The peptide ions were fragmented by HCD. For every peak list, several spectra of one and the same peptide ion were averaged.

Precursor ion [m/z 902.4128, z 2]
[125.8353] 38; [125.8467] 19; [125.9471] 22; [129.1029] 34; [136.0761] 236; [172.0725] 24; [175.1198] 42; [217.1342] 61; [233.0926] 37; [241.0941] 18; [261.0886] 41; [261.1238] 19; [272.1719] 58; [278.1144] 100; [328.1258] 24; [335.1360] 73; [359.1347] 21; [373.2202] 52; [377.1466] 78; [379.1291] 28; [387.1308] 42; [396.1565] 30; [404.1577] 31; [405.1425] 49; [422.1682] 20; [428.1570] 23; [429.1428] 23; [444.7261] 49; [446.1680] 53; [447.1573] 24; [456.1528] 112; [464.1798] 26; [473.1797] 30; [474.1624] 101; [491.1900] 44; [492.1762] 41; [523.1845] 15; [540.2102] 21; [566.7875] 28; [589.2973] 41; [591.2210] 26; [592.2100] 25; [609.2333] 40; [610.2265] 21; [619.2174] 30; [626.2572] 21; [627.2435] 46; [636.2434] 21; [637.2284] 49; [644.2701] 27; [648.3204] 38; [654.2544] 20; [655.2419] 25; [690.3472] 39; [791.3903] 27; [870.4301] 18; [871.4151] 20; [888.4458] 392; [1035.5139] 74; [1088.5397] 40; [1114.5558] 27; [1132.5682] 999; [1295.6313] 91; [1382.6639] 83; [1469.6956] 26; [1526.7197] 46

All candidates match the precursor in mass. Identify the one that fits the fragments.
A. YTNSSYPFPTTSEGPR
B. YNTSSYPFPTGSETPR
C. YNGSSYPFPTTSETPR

Option C, YNGSSYPFPTTSETPR.

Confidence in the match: very strong, 99%
Peaks accounted for:
136.0761,immonium Y
172.0725,internal NG
175.1198,y1
261.0886,b2-NH3
261.1238,internal YP
272.1719,y2
278.1144,b2
335.1360,b3
373.2202,y3
404.1577,b4-H2O
405.1425,b4-NH3
422.1682,b4
444.7261,y8(2+)
491.1900,b5-H2O
492.1762,b5-NH3
566.7875,y10(2+)
589.2973,y5
648.3204,y11(2+)
654.2544,b6-H2O
655.2419,b6-NH3
690.3472,y6
791.3903,y7
870.4301,y8-H2O
871.4151,y8-NH3
888.4458,y8
1035.5139,y9
1114.5558,y10-H2O
1132.5682,y10
1295.6313,y11
1382.6639,y12
1469.6956,y13
1526.7197,y14